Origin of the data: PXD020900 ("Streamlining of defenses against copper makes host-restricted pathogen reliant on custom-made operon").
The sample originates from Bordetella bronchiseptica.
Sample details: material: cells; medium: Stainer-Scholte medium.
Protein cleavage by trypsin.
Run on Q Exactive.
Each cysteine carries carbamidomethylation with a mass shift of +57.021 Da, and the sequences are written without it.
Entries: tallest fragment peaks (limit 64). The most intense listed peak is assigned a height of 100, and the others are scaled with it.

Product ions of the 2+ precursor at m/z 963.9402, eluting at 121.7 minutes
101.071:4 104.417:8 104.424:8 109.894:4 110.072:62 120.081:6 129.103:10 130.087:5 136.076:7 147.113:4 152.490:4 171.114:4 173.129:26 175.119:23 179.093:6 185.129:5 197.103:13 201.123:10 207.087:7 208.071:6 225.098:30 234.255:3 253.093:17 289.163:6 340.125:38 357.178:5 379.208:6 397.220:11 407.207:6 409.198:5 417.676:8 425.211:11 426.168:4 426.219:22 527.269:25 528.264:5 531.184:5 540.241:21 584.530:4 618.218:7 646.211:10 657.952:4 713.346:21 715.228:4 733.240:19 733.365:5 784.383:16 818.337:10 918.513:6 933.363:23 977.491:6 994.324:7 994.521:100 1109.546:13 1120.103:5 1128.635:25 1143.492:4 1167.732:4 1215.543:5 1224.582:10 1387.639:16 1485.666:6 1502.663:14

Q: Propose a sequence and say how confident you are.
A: TVSHDYDDPLAWTHNR, probability 99%

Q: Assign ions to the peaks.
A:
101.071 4 unassigned
104.417 8 unassigned
104.424 8 unassigned
109.894 4 unassigned
110.072 62 H immonium
120.081 6 unassigned
129.103 10 unassigned
130.087 5 unassigned
136.076 7 Y immonium
147.113 4 unassigned
152.490 4 unassigned
171.114 4 unassigned
173.129 26 a2
175.119 23 y1
179.093 6 unassigned
185.129 5 internal LA
197.103 13 internal SH-CO
201.123 10 b2
207.087 7 internal SH-H2O
208.071 6 unassigned
225.098 30 internal SH
234.255 3 unassigned
253.093 17 internal HD
289.163 6 y2
340.125 38 internal SHD
357.178 5 unassigned
379.208 6 unassigned
397.220 11 a4
407.207 6 b4-H2O
409.198 5 y3-NH3
417.676 8 unassigned
425.211 11 b4
426.168 4 unassigned
426.219 22 y3
527.269 25 y4
528.264 5 unassigned
531.184 5 internal HDYD
540.241 21 b5
584.530 4 unassigned
618.218 7 unassigned
646.211 10 unassigned
657.952 4 unassigned
713.346 21 y5
715.228 4 unassigned
733.240 19 unassigned
733.365 5 unassigned
784.383 16 y6
818.337 10 b7
918.513 6 unassigned
933.363 23 b8
977.491 6 y8-NH3
994.324 7 unassigned
994.521 100 y8
1109.546 13 y9
1120.103 5 unassigned
1128.635 25 unassigned
1143.492 4 b10
1167.732 4 unassigned
1215.543 5 unassigned
1224.582 10 y10
1387.639 16 y11
1485.666 6 unassigned
1502.663 14 y12

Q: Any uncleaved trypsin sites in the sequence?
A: Count: 0.